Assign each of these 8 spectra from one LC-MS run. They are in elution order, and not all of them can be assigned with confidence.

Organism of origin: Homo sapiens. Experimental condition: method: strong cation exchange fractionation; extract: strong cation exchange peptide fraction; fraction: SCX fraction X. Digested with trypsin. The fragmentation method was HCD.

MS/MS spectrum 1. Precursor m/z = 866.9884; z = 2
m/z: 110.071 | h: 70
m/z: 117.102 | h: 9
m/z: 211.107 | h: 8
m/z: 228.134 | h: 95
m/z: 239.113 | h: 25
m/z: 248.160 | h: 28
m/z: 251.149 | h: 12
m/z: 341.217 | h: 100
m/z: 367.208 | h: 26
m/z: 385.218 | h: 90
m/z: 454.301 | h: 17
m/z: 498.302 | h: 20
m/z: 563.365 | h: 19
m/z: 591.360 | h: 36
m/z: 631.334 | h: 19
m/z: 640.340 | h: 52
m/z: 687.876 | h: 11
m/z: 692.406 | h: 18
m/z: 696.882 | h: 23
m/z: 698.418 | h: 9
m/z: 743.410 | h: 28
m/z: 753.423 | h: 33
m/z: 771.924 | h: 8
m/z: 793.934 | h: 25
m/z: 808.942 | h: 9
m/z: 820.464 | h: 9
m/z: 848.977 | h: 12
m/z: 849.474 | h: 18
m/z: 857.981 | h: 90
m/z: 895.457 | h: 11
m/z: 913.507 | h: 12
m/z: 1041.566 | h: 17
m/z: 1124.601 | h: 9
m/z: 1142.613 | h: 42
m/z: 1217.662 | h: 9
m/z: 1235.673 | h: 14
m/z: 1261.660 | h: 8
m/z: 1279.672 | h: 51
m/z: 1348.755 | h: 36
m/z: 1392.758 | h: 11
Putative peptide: VQLLHTQNTSLIHTK
Confidence in the match: 0.99
Alternative assignments: none in contention
Protein's organism: Homo sapiens
Peak labels:
  110.071 Imm-H
  211.107 b2-NH3
  228.134 b2
  239.113 int(HT)
  248.160 y2
  251.149 int(LH)
  341.217 b3
  367.208 y3-H2O
  385.218 y3
  454.301 b4
  498.302 y4
  563.365 a5
  591.360 b5
  631.334 y11-H2O++
  640.340 y11++
  687.876 y12-H2O++
  692.406 b6
  696.882 y12++
  698.418 y6
  743.410 b13++
  753.423 y13++
  793.934 b14++
  808.942 y14-NH3++
  820.464 b7
  857.981 p-H2O++
  913.507 y8
  1041.566 y9
  1124.601 y10-H2O
  1142.613 y10
  1217.662 b11-H2O
  1235.673 b11
  1261.660 y11-H2O
  1279.672 y11
  1348.755 b12
  1392.758 y12

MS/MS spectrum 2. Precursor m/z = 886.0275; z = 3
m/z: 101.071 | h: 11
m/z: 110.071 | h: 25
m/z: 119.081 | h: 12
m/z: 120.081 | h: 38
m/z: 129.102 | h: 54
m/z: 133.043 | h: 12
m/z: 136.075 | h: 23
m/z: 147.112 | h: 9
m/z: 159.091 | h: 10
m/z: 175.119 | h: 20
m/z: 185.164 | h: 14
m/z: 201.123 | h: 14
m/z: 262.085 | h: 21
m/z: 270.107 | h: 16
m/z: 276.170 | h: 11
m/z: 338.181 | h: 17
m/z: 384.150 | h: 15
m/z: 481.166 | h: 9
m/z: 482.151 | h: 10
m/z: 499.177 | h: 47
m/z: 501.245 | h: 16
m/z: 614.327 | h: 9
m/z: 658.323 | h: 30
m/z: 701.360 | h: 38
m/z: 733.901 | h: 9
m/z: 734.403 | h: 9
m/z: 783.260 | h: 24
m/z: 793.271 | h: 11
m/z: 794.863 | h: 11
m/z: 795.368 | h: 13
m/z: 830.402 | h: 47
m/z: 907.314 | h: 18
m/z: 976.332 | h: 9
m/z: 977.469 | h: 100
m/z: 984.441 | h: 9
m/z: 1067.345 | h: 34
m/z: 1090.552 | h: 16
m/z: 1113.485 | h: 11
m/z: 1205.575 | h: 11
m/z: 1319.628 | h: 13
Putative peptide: TC(cam)AC(cam)HYNC(cam)PGDNDIFESLYYR selected as M+1
Confidence in the match: 0.90
Alternative assignments: none in contention
Protein's organism: Homo sapiens
Peak labels:
  110.071 Imm-H
  120.081 Imm-F
  133.043 Imm-C(cam)
  136.075 Imm-Y
  175.119 y1
  201.123 int(SL)
  262.085 b2
  270.107 int(PGD)
  338.181 y2
  384.150 int(PGDN)
  499.177 int(PGDND)
  501.245 y3
  614.327 y4
  701.360 y5
  783.260 b13++
  793.271 b6
  794.863 y13++
  795.368 y13++ isotope
  830.402 y6
  907.314 b7
  977.469 y7
  1067.345 b8
  1090.552 y8
  1205.575 y9
  1319.628 y10

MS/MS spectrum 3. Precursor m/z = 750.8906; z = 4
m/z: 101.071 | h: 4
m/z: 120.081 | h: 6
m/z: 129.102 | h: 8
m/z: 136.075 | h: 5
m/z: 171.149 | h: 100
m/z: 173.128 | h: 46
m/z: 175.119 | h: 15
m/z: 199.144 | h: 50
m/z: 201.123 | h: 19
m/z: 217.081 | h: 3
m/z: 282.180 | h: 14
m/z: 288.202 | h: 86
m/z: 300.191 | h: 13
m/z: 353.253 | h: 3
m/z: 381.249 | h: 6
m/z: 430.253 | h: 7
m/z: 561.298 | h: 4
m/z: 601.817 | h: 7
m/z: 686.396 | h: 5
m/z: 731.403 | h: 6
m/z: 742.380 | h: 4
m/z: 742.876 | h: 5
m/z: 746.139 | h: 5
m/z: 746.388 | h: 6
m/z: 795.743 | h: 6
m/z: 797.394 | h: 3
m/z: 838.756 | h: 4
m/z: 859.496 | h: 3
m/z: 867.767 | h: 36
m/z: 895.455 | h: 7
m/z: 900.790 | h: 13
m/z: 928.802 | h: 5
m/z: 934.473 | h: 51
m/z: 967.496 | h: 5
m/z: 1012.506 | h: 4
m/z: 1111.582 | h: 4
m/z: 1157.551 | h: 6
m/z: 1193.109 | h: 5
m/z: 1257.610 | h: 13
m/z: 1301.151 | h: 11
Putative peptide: VVTVSEYYLRPVSQQEFDKNTLDLR selected as M+1
Confidence in the match: 0.90
Alternative assignments: none in contention
Protein's organism: Homo sapiens
Peak labels:
  101.071 Imm-Q
  120.081 Imm-F
  136.075 Imm-Y
  171.149 a2
  173.128 int(VT-CO)
  175.119 y1
  199.144 b2
  201.123 int(VT)
  217.081 int(SE)
  282.180 b3-H2O
  288.202 y2
  300.191 b3
  381.249 b4-H2O
  430.253 y7++
  561.298 y9++
  731.403 y6
  746.139 p-H2O++++
  746.388 p-NH3++++
  795.743 y19+++
  797.394 y13++
  838.756 y20+++
  859.496 y7
  867.767 y21+++
  895.455 y15++
  900.790 y22+++
  934.473 y23+++
  967.496 y24+++
  1111.582 y18++
  1193.109 y19++
  1301.151 y21++

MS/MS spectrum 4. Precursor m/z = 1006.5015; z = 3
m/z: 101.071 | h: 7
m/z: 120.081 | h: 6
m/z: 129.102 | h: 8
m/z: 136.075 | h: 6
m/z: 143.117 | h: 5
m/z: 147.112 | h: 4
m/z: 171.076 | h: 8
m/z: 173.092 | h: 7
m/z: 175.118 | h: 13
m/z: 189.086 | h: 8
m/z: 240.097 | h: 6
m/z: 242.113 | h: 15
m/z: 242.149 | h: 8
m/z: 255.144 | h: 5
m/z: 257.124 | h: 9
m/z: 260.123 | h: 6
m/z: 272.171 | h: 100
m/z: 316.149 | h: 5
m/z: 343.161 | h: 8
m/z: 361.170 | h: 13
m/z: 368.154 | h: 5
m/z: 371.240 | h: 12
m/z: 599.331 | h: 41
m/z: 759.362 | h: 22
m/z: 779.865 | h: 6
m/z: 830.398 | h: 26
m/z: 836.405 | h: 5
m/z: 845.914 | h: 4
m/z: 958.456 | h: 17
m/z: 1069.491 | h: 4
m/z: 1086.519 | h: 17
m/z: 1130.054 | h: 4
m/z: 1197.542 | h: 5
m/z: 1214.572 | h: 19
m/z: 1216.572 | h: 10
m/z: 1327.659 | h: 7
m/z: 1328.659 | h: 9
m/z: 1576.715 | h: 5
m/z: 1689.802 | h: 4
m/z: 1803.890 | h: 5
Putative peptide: STATPSPSPHAWDLQLLQQQAC(cam)PMVPR selected as M+1
Confidence in the match: 0.90
Alternative assignments: none in contention
Protein's organism: Homo sapiens
Peak labels:
  101.071 Imm-Q
  171.076 b2-H2O
  173.092 int(TA)
  175.118 y1
  189.086 b2
  242.113 b3-H2O
  242.149 int(LQ)
  255.144 y2-NH3
  257.124 int(QQ)
  260.123 b3
  272.171 y2
  343.161 b4-H2O
  361.170 b4
  371.240 y3
  599.331 y5
  759.362 y6
  779.865 b15-H2O++
  830.398 y7
  836.405 b16-H2O++
  958.456 y8
  1069.491 y9-NH3
  1086.519 y9
  1197.542 y10-NH3
  1214.572 y10
  1327.659 y11
  1328.659 y23++

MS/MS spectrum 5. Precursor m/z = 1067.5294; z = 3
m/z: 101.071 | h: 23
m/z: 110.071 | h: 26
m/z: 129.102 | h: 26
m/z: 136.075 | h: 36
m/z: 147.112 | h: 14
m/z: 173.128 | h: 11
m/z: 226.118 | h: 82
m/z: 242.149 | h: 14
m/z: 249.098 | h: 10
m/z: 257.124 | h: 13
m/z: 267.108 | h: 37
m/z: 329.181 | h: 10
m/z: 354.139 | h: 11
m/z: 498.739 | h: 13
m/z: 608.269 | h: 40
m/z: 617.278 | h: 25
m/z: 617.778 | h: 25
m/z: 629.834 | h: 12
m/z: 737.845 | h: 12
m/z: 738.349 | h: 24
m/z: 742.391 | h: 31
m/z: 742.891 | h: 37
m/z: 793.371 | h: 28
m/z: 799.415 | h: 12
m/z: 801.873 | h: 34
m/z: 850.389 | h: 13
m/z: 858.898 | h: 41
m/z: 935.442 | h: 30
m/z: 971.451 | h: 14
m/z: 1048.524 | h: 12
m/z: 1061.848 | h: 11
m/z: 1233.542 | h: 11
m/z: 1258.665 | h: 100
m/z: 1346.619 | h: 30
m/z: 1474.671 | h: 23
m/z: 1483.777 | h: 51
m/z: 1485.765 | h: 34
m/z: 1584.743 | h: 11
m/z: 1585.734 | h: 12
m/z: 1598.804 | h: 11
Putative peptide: EHSSLGHADLDALQQNPQPLIFHMEMLK selected as M+1
Confidence in the match: 0.90
Alternative assignments: none in contention
Protein's organism: Homo sapiens
Peak labels:
  101.071 Imm-Q
  110.071 Imm-H
  129.102 y1-H2O
  147.112 y1
  226.118 int(PQ)
  242.149 int(LQ)
  249.098 b2-H2O
  257.124 int(QQ)
  267.108 b2
  354.139 b3
  608.269 b12-H2O++
  617.278 b12++
  617.778 b12++ isotope
  629.834 y10++
  737.845 b14++
  738.349 b14++ isotope
  742.391 y12++
  742.891 y12++ isotope
  799.415 y13++
  801.873 b15++
  850.389 b16-NH3++
  858.898 b16++
  935.442 y7
  971.451 b18++
  1048.524 y8
  1233.542 b12
  1258.665 y10
  1346.619 b13
  1474.671 b14
  1483.777 y12
  1584.743 b15-H2O
  1585.734 b15-H2O isotope

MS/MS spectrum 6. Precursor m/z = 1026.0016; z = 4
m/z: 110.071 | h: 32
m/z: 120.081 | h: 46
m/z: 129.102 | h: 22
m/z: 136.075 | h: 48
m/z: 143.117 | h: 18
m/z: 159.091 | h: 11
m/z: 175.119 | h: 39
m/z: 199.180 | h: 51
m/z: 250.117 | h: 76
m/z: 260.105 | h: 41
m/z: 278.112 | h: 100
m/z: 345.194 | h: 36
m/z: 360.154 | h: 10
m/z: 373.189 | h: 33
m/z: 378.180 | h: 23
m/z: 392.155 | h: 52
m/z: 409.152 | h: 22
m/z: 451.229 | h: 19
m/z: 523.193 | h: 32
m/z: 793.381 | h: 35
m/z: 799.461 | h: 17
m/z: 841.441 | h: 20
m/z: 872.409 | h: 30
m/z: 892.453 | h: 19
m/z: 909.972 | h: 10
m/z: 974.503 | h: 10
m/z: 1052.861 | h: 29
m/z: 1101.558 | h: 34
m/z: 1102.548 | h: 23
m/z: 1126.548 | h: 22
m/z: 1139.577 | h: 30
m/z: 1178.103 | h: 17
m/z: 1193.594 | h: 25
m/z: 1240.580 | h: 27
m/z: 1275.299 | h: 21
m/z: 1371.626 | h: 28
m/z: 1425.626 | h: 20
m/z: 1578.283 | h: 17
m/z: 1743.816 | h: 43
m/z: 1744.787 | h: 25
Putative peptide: NYNMYIFPVHWQFGQLDQ(deam)HPIDGYLSHTELAPLR
Confidence in the match: 0.35
Alternative assignments: NYNMYIFPVHWQFGQLDQHPIDGYLSHTELAPLR selected as M+1 [0.35]; NYNMYIFPVHWQ(deam)FGQLDQHPIDGYLSHTELAPLR [0.10]; NYNMYIFPVHWQFGQ(deam)LDQHPIDGYLSHTELAPLR [0.10]
Protein's organism: Homo sapiens
Peak labels (first sequence):
  110.071 Imm-H
  120.081 Imm-F
  136.075 Imm-Y
  159.091 Imm-W
  175.119 y1
  250.117 a2
  260.105 b2-H2O
  278.112 b2
  392.155 b3
  409.152 int(YNM)
  523.193 b4
  799.461 y7
  841.441 y15++
  909.972 y16++
  974.503 y17++
  1101.558 y28+++
  1193.594 y30+++
  1275.299 y32+++
  1578.283 y27++

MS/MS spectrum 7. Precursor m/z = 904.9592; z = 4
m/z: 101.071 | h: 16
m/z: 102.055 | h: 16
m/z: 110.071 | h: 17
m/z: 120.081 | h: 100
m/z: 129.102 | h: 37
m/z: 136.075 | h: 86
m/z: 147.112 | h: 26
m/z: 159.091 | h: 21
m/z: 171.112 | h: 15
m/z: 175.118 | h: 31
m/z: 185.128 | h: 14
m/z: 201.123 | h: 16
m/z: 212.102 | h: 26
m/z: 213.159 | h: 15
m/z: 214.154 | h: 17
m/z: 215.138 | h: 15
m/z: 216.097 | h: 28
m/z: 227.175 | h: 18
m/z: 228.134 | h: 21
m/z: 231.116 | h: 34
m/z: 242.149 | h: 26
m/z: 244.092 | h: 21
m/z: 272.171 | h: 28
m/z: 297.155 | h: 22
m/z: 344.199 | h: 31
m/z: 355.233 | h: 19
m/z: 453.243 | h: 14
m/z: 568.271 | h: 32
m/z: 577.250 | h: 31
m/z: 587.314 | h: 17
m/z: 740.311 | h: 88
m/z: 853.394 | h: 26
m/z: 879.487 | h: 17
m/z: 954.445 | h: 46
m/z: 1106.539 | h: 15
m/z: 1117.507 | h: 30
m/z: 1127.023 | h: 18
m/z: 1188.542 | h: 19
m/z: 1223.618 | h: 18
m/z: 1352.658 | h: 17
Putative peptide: QILLGIQELLNEPNIQDPAQAEAYTIYC(cam)QNR selected as M+1
Confidence in the match: 0.85
Alternative assignments: none in contention
Protein's organism: Homo sapiens
Peak labels:
  101.071 a1
  102.055 Imm-E
  136.075 Imm-Y
  171.112 int(LG)
  175.118 y1
  212.102 int(PN)
  214.154 a2
  215.138 int(TI)
  216.097 int(NE-CO)
  227.175 int(IL)
  228.134 int(LN)
  242.149 b2
  244.092 int(NE)
  297.155 int(PAQ)
  355.233 b3
  453.243 int(PNIQ)
  568.271 int(PNIQD)
  577.250 y4
  740.311 y5
  853.394 y6
  954.445 y7
  1117.507 y8
  1188.542 y9

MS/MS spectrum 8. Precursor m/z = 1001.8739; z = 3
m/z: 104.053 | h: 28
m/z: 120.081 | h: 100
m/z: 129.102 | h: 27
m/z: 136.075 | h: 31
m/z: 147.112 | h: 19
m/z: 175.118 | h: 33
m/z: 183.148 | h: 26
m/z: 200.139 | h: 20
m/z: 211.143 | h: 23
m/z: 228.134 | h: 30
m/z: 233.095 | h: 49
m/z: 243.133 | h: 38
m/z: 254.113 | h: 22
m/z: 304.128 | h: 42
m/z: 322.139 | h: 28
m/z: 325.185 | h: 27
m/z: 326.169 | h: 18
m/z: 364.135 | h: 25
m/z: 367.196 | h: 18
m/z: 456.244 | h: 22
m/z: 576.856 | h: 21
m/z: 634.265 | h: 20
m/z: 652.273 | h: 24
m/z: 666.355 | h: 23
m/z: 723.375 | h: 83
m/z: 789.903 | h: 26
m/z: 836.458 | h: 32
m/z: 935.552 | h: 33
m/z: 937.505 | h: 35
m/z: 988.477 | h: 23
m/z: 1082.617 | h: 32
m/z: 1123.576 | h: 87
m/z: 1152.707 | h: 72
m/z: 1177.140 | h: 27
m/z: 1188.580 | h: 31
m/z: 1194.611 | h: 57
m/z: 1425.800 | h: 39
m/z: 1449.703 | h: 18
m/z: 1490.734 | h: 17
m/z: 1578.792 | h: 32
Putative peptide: LETPPSKLGELLFPSSLAGETLGSFSGLR
Confidence in the match: 0.90
Alternative assignments: none in contention
Protein's organism: Homo sapiens
Peak labels:
  120.081 Imm-F
  175.118 y1
  243.133 b2
  304.128 int(SFS-H2O)
  322.139 int(SFS)
  326.169 b3-H2O
  456.244 int(PSSLA)
  666.355 y6
  723.375 y7
  789.903 y16++
  836.458 y8
  937.505 y9
  1123.576 y11
  1194.611 y12
  1425.800 b13
  1578.792 y16